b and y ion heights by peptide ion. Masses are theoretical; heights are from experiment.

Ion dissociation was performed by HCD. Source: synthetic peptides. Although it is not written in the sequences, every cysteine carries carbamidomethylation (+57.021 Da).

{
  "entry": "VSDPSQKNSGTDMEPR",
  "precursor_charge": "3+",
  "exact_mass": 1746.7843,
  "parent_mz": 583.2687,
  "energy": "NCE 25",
  "data": [[187.108, 16, "b2"], [272.172, 12, "y2"], [302.135, 14, "b3"], [374.668, 3, "y6^2"], [401.214, 4, "y3"], [472.228, 4, "b9^2"], [500.738, 2, "b10^2"], [532.255, 9, "y4"], [551.262, 4, "b11^2"], [567.764, 3, "y10^2"], [608.776, 3, "b12^2"], [614.278, 3, "b6"], [631.793, 3, "y11^2"], [647.282, 14, "y5"], [675.309, 7, "y12^2"], [723.836, 100, "y13^2"], [748.329, 7, "y6"], [781.349, 51, "y14^2"], [805.351, 8, "y7"], [824.865, 48, "y15^2"], [856.416, 2, "b8"], [892.383, 3, "y8"], [1006.426, 1, "y9"]]
}

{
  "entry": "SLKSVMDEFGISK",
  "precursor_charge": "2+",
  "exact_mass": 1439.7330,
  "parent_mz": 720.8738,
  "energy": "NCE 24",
  "data": [[147.113, 5, "y1"], [201.123, 8, "b2"], [234.145, 20, "y2"], [329.218, 11, "b3"], [404.250, 8, "y4"], [416.250, 12, "b4"], [515.319, 14, "b5"], [551.319, 10, "y5"], [620.816, 100, "y11^2"], [646.359, 7, "b6"], [677.358, 6, "y12^2"], [680.361, 10, "y6"], [761.386, 5, "b7"], [795.388, 9, "y7"], [926.429, 34, "y8"], [1025.497, 20, "y9"], [1094.519, 11, "b10"], [1112.529, 83, "y10"], [1207.603, 15, "b11"], [1240.624, 12, "y11"]]
}

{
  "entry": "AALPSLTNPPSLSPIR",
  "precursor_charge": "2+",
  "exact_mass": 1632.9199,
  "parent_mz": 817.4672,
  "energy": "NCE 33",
  "data": [[143.081, 4, "b2"], [175.119, 4, "y1"], [256.166, 5, "b3"], [385.256, 5, "y3"], [433.758, 12, "y8^2"], [440.250, 3, "b5"], [472.288, 5, "y4"], [541.304, 2, "y10^2"], [553.334, 3, "b6"], [585.372, 1, "y5"], [654.382, 2, "b7"], [672.404, 3, "y6"], [689.888, 24, "y13^2"], [746.430, 5, "y14^2"], [768.425, 1, "b8"], [769.457, 16, "y7"], [866.509, 100, "y8"], [980.552, 28, "y9"], [1081.600, 33, "y10"], [1194.684, 7, "y11"], [1281.716, 7, "y12"], [1378.769, 27, "y13"]]
}

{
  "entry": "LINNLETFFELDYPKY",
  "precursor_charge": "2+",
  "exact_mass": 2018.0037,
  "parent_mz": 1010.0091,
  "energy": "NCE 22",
  "data": [[227.175, 18, "b2"], [310.176, 9, "y2"], [341.218, 18, "b3"], [407.229, 100, "y3"], [455.261, 29, "b4"], [568.345, 43, "b5"], [570.292, 45, "y4"], [685.319, 29, "y5"], [697.388, 21, "b6"], [798.403, 26, "y6"], [839.904, 1, "y13^2"], [896.925, 17, "y14^2"], [927.446, 23, "y7"], [945.504, 12, "b8"], [953.467, 3, "y15^2"], [1074.514, 32, "y8"], [1092.572, 6, "b9"], [1221.583, 26, "y9"], [1322.630, 37, "y10"], [1334.699, 4, "b11"], [1449.726, 9, "b12"], [1451.673, 46, "y11"], [1564.757, 10, "y12"], [1612.789, 8, "b13"], [1678.800, 5, "y13"], [1792.843, 7, "y14"]]
}